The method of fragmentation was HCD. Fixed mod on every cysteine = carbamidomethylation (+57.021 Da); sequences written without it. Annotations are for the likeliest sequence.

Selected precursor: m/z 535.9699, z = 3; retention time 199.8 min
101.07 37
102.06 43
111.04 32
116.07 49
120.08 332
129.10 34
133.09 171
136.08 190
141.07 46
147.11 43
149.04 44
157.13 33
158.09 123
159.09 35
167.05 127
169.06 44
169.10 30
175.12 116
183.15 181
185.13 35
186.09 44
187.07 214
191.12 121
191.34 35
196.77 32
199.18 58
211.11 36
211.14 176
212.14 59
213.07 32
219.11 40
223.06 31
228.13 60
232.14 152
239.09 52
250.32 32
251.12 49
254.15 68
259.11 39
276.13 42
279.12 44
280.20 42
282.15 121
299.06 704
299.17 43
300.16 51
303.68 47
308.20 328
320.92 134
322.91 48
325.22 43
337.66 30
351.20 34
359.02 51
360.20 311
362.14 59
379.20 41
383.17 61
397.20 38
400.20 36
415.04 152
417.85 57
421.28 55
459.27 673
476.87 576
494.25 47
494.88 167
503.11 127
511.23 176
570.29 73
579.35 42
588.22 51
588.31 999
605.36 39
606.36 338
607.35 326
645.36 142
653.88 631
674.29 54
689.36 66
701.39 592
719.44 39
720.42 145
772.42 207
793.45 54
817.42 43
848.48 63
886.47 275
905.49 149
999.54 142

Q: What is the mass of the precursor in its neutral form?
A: The neutral mass is 1604.888 Da, from (m/z − 1.00728) × 3.

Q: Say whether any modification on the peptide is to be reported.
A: No, none.

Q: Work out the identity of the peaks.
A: y1 +R (175.12); y2 +G (232.14); y3 +Q (360.20); y4 +V (459.27); y5 +E (588.31); y6 +L (701.39); y6(2+) (351.20); y7 +A (772.42); y8 +N (886.47); y9 +L (999.54); y11(2+) +PI (605.36); y12(2+) +P (653.88); b2 +EG (187.07); b3 +L (300.16); b4 +P (397.20); b5 +P (494.25); b6 +I (607.35); b7 +L (720.42); b9 +NA (905.49); y1-NH3 (158.09); y5-H2O (570.29); y12-NH3(2+) (645.36); b2-H2O (169.06); b3-H2O (282.15); b4-H2O (379.20); a1 (102.06); a6 (579.35); int(AL-CO) (157.13); int(LP-CO) (183.15); int(AL) (185.13); int(NA) (186.09); int(LP) (211.14); int(LN) (228.13); int(LNA) (299.17); int(LPP) (308.20); int(LPPI) (421.28); int(PPILNA) (606.36); immonium Q (101.07)

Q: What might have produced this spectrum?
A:
  EGLPPILNALEVQGR (99%)